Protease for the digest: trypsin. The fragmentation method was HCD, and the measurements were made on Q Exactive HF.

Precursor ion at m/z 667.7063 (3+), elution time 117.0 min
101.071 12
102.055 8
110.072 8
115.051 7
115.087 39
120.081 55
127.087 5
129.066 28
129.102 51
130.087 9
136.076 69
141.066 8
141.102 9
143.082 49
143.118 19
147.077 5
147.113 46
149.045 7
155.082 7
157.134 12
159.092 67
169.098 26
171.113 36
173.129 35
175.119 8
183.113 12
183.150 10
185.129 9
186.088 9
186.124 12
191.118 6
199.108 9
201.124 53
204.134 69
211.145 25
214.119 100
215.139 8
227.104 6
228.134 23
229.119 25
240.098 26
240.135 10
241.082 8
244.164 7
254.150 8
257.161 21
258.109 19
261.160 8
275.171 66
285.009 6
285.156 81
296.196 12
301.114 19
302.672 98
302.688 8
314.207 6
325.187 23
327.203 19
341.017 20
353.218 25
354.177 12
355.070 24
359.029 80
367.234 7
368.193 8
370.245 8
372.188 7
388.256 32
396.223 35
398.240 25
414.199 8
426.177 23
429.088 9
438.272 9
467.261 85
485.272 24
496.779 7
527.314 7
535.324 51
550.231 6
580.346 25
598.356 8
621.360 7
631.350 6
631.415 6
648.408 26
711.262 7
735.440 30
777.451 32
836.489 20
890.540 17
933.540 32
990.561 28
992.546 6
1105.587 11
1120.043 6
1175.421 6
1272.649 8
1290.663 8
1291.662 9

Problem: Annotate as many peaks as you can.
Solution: y1 = 147.113, y2 = 204.134, y3 = 275.171, y4 = 388.256, y5 = 535.324, y6 = 648.408, y7 = 735.440, y8 = 836.489, y9 = 933.540, y10 = 990.561, y11 = 1105.587, y14 = 1290.663, b2 = 143.082, b3 = 214.119, b4 = 285.156, b5 = 398.240, b6 = 485.272, b7 = 598.356, y1-H2O = 129.102, y1-NH3 = 130.087, y3-H2O = 257.161, y4-H2O = 370.245, y14-H2O = 1272.649, b6-H2O = 467.261, b7-H2O = 580.346, a2 = 115.087, a3 = 186.124, int GA-CO = 101.071, int GG = 115.051, int GP-CO = 127.087, int GA = 129.066, int IG-CO = 143.118, int GP = 155.082, int AI-CO = 157.134, int IG = 171.113, int IS-CO = 173.129, int IS-H2O = 183.113, int AI = 185.129, int GGA = 186.088, int PT = 199.108, int IS = 201.124, int IGG = 228.134, int IF = 261.160, int ISI-H2O = 296.196, int GGAD = 301.114, int ISI = 314.207, int AAAI = 327.203, imm F = 120.081, y14 M+1 = 1291.662

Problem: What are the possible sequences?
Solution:
  AAAAISIIGGADGPTSIFLAGK, 99%

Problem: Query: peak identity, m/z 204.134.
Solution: Ion y2 is the peak at m/z 204.134: the last 2 residues (GK), charge 1+.

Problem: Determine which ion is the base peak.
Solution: The signal at m/z 214.119 is annotated b3: the first 3 residues (AAA), charge 1+.

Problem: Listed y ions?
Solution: y1, y2, y3, y4, y5, y6, y7, y8, y9, y10, y11 and y14.